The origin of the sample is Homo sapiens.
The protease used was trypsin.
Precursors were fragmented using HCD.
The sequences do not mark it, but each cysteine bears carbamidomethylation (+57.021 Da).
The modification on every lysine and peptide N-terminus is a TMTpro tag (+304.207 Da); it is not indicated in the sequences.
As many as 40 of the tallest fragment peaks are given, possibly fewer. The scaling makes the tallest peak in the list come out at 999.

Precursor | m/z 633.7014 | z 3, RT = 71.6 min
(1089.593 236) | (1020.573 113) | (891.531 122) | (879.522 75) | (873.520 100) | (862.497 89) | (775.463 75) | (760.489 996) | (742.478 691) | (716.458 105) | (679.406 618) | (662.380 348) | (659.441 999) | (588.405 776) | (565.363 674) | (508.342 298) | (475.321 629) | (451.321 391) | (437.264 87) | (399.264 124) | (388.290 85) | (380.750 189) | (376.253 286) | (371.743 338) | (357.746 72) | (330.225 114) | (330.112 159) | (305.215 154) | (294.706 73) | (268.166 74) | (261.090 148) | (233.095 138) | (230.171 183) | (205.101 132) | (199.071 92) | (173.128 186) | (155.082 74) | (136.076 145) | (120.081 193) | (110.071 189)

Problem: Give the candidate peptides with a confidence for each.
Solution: {"AVLATMESLNGGK": "99%"}

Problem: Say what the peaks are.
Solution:
  659.441 b(4)
  760.489 b(5)
  588.405 b(3)
  742.478 b(5)-18
  565.363 y(3)
  475.321 b(2)
  679.406 y(4)
  451.321 y(1)
  662.380 y(4)-17
  508.342 y(2)
  376.253 b(1)
  1089.593 b(8)-18
  305.215 whole tag
  261.090 int. ME
  233.095 int. TM
  205.101 int. TM-28
  891.531 b(6)
  1020.573 b(7)
  873.520 b(6)-18
  862.497 y(6)-17
  775.463 y(5)-17
  879.522 y(6)